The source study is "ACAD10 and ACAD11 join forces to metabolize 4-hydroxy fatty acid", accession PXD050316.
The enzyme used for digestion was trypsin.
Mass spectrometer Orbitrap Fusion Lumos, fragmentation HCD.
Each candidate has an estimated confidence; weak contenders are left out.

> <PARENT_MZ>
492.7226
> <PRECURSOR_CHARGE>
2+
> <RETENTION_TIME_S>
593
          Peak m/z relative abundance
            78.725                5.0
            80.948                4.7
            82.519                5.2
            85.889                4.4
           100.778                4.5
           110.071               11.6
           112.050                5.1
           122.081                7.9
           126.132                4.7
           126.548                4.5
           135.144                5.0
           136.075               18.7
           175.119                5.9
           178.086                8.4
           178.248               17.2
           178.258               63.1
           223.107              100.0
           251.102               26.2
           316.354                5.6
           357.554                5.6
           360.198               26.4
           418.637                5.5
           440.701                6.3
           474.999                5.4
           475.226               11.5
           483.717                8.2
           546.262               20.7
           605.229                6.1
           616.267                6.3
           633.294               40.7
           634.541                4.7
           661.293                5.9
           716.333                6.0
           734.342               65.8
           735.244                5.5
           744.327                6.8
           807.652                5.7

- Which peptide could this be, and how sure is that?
  1) SYTSADGQR [high, 99%]

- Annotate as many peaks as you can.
  136.075 Y immonium | 175.119 y(1) | 223.107 a(2) | 251.102 b(2) | 360.198 y(3) | 475.226 y(4) | 483.717 precursor-H2O++ | 546.262 y(5) | 616.267 y(6)-NH3 | 633.294 y(6) | 716.333 y(7)-H2O | 734.342 y(7)

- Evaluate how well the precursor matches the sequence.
  Against the calculated m/z of 492.7227, the error is -0.2 ppm.

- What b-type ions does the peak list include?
  b2.

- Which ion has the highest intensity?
  The annotation at m/z 223.107 is a(2), which stands for the first 2 residues (SY), charge 1+, minus CO.